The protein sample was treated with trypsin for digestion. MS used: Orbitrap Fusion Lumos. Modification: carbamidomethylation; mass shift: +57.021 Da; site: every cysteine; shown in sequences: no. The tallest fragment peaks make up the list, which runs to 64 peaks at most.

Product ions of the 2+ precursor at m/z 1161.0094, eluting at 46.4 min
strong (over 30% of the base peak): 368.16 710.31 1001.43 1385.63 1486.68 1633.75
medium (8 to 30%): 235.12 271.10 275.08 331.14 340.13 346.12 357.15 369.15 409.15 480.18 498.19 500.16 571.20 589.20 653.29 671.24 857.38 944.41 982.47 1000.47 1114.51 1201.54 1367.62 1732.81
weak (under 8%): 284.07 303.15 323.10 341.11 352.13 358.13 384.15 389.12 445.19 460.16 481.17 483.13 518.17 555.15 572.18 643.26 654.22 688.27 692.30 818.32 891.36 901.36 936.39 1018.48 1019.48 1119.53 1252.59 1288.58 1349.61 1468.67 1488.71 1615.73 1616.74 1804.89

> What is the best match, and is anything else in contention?
#1 ENNCAVFTPSSIGSFGPSTPHD - confident, 99%

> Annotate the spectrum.
1385.63 (y14+), 368.16 (y3+), 710.31 (y7+), 1001.43 (y10+), 1633.75 (y16+), 1486.68 (y15+), 653.29 (y6+), 857.38 (y8+), 500.16 (b4-H2O+), 340.13 (b3-H2O+), 346.12 (int. NCA), 571.20 (b5-H2O+), 271.10 (y2+), 1732.81 (y17+), 1114.51 (y11+), 1367.62 (y14-H2O+), 589.20 (b5+), 1201.54 (y12+), 331.14 (int. CAV), 944.41 (y9+), 235.12 (int. PH), 275.08 (int. NC), 671.24 (b6-NH3+), 688.27 (b6+), 445.19 (int. NCAV), 1288.58 (y13+), 358.13 (b3+), 818.32 (b7-NH3+), 1468.67 (y15-H2O+), 936.39 (b8+), 1616.74 (y16-H2O+ M+1), 389.12 (int. NNC), 518.17 (b4+), 572.18 (b5-NH3+), 460.16 (int. NNCA), 341.11 (b3-NH3+), 1615.73 (y16-H2O+), 692.30 (y7-H2O+)

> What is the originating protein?
L-threonine 3-dehydrogenase (PI172_0022, A0AAD1BG63), residues 120 to 141; number of other genes with the same peptide: 6.

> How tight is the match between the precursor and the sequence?
The calculated m/z is 1161.0106, so the error is -1.0 ppm.

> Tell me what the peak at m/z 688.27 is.
The ion at m/z 688.27 is b6+, corresponding to the first 6 residues (ENNCAV), charge 1+.